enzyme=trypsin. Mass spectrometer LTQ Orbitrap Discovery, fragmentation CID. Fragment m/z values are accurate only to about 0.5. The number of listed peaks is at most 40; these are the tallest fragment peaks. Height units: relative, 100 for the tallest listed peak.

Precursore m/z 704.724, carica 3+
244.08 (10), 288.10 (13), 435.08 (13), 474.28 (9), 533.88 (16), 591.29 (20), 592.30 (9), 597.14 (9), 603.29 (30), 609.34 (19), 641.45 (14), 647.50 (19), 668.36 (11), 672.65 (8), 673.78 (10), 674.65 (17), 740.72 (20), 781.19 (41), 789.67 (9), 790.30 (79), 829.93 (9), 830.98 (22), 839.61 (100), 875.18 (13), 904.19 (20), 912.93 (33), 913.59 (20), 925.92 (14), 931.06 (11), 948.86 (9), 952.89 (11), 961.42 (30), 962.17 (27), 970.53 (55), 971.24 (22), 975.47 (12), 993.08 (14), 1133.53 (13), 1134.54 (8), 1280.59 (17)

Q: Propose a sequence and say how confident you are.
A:
1) ATDFVVDRAGTFKLVFTPK | firm, 99%

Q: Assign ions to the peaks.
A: 244.08 (y2+) | 288.10 (b3+) | 435.08 (b4+) | 474.28 (y4-H2O+) | 591.29 (y5+) | 592.30 (y5+ isotope) | 609.34 (y16+++) | 647.50 (y17+++) | 740.72 (y13++) | 790.30 (y14++) | 839.61 (y15++) | 912.93 (y16++) | 925.92 (b17-H2O++) | 961.42 (y17-H2O++ or y8-H2O+) | 970.53 (y17++) | 975.47 (b9+) | 1133.53 (b11+) | 1134.54 (b11+ isotope) | 1280.59 (b12+)

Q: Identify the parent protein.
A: Isocitrate dehydrogenase [NADP], mitochondrial (Idh2, P54071), residues 181 to 199.